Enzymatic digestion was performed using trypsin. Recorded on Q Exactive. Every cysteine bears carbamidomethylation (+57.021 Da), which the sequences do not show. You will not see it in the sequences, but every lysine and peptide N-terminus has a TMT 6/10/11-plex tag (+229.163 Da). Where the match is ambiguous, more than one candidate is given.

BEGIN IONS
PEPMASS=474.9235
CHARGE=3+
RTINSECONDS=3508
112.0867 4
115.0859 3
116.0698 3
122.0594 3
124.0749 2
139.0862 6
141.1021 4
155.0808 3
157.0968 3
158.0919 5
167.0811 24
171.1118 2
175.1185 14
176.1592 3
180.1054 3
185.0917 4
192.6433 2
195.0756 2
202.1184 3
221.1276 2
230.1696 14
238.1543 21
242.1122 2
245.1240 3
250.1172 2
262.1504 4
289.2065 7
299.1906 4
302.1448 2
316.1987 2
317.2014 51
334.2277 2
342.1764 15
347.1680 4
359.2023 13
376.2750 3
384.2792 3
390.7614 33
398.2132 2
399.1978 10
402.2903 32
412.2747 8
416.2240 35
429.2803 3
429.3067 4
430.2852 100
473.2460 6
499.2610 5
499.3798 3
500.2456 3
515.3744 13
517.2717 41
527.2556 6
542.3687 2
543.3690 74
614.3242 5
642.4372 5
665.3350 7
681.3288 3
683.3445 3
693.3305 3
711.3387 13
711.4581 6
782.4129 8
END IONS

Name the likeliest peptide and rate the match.
SILVS(ph)PTGPSR [confident, 99%]

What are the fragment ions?
immonium R-NH3	112.09
GP internal	155.08
PS-CO internal	157.10
y1-NH3	158.09
PS-H2O internal	167.08
y1	175.12
y3++	180.11
PS internal	185.09
tag ion	230.17
GPS internal	242.11
y2-NH3	245.12
y2	262.15
a1	289.21
b1	317.20
y3-NH3	342.18
y3	359.20
y4-H2O	398.21
y4-NH3	399.20
a2	402.29
b2-H2O	412.27
y4	416.22
b2	430.29
y5-H2O	499.26
y5-NH3	500.25
a3	515.37
y5	517.27
b3	543.37
y6	614.32
b4	642.44
y7-H3PO4	683.34
b5-H3PO4	711.46
y8-H3PO4	782.41

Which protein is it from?
Ribosomal RNA processing protein 1 homolog B (RRP1B, Q14684), residues 702 to 712.

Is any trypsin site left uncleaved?
No missed sites.

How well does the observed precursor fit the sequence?
That is an error of +0.3 ppm, since the calculated m/z is 474.9234.

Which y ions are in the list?
y1, y2, y3, y4, y5 and y6.